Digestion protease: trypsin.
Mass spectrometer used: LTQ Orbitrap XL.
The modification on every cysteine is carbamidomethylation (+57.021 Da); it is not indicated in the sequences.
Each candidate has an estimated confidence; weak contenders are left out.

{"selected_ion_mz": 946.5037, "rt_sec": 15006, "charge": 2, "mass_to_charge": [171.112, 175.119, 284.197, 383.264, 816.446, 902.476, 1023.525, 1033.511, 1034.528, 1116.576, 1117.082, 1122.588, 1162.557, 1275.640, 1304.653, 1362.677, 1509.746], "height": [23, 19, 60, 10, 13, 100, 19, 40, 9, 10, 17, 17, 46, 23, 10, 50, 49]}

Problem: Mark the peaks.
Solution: 175.119 = y1, 902.476 = y8, 1033.511 = y9, 1162.557 = y10, 1275.640 = y11, 1362.677 = y12, 1509.746 = y13, 171.112 = b2, 284.197 = b3, 383.264 = b4

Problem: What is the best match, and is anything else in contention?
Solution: AVLVFSLEMPGESLIMR, 99%

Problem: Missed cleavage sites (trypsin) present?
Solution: The peptide contains none.

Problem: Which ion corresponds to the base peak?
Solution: The ion observed at m/z 902.476 is y8. It represents the last 8 residues (PGESLIMR), charge 1+.